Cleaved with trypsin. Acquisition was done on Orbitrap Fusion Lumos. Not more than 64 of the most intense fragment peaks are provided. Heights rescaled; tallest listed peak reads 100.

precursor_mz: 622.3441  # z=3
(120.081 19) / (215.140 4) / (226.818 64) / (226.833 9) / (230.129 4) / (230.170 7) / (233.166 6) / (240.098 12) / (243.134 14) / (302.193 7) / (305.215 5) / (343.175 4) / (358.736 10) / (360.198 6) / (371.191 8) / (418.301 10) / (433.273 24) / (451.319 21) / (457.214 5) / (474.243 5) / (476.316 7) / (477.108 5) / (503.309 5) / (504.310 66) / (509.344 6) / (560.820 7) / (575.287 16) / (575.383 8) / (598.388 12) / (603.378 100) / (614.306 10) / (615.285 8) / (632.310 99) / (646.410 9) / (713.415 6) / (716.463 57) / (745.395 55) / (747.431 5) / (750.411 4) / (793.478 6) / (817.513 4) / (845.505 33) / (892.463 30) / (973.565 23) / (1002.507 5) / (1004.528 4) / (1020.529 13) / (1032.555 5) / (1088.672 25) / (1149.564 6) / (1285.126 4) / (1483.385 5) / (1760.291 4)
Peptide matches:
* [TMTpro]-QAVLEQFLGTNGQR: 0.99
Mods: a TMTpro tag on the N-terminus; Chemical formula: C75[13C]7H134N22[15N]2O25; Precursor mass error: -1.2 ppm; Matched intensity: 71%; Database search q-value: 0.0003; Neutral mass: 1864.010 Da
Labelled peaks: {"b3": 603.38, "y6": 632.31, "b2": 504.31, "b4": 716.46, "y7": 745.40, "b5": 845.51, "y8": 892.46, "b1": 433.27, "b6": 973.57, "imm. F": 120.08, "y5": 575.29, "int. LE": 243.13, "y9": 1020.53, "y6-H2O": 614.31, "int. LEQ": 371.19, "y6-NH3": 615.29, "a3": 575.38, "a2": 476.32, "y3": 360.20, "y10": 1149.56, "y4": 474.24, "y9-H2O": 1002.51, "y4-NH3": 457.21, "cleaved tag": 305.22, "int. LE-CO": 215.14, "a5": 817.51, "y3-NH3": 343.18}